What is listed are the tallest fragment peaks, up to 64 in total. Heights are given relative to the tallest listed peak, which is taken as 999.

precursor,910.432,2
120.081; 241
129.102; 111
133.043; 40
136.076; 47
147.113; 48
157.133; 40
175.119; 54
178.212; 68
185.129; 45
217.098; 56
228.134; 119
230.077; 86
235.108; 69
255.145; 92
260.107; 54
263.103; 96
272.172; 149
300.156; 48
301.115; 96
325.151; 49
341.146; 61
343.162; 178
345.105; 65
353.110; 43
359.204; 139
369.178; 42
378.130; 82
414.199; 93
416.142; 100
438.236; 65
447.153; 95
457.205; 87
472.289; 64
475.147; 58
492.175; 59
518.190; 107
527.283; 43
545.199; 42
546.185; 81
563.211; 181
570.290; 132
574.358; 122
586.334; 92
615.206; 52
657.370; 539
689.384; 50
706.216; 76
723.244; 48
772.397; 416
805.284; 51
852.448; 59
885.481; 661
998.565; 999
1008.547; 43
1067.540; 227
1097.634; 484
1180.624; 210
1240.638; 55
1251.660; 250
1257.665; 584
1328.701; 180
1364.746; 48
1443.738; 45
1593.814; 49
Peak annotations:
y1: 175.119
y2: 272.172
y3: 359.204
y4: 472.289
y5: 586.334
y6: 657.370
y7: 772.397
y8: 885.481
y9: 998.565
y10: 1097.634
y11: 1257.665
y12: 1328.701
b2: 263.103
b3: 378.130
b4: 492.175
b5: 563.211
b6: 723.244
y2-NH3: 255.145
y11-NH3: 1240.638
b4-NH3: 475.147
b5-H2O: 545.199
b5-NH3: 546.185
b6-NH3: 706.216
b7-NH3: 805.284
a2: 235.108
int(NL): 228.134
int(DN): 230.077
int(C[Carbamidomethyl]V): 260.107
int(LDA): 300.156
int(DNA): 301.115
int(DDN): 345.105
int(LDAN): 414.199
int(DDNA): 416.142
immonium F: 120.081
immonium C(cam): 133.043
Peptide candidates: {"FDDNAC[Carbamidomethyl]VILDANLSPR": 0.90}
PTMs: carbamidomethylation on C6
Intensity explained: 72%
Bond coverage: 14 of 15

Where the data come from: Sample source (organism): Borreliella burgdorferi. Sample conditions: run type: fraction series; strain: B31-5A4; extract: total proteome, high pH reversed-phase fractionation; fraction: fraction 13.